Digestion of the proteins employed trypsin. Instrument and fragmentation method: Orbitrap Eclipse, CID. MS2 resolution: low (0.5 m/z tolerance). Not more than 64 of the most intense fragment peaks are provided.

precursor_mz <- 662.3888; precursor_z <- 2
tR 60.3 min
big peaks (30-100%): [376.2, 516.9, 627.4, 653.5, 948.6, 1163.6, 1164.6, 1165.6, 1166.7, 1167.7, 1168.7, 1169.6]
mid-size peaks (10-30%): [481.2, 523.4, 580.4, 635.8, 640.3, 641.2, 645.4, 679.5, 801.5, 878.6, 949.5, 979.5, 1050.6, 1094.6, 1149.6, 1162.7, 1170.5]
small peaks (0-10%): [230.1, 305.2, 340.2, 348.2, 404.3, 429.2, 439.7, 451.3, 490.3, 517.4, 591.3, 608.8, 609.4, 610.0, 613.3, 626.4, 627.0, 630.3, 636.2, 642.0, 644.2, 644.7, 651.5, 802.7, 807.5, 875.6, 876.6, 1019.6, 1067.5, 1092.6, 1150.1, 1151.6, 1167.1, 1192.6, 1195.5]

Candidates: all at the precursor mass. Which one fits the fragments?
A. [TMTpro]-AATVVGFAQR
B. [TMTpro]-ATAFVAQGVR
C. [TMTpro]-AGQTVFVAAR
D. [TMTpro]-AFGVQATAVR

Option D. b and y ions that find a matching peak: 4 for A, 4 for B, 3 for C and 13 for D.

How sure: almost certain
Ions assigned:
* 348.2 = a1
* 376.2 = b1
* 429.2 = y4-NH3
* 517.4 = y5
* 523.4 = b2
* 580.4 = b3
* 645.4 = y6
* 651.5 = a4
* 653.5 = parent-H2O^2
* 679.5 = b4
* 801.5 = y8
* 802.7 = y8 isotope
* 807.5 = b5
* 878.6 = b6
* 948.6 = y9
* 949.5 = y9 isotope
* 979.5 = b7
* 1050.6 = b8
* 1149.6 = b9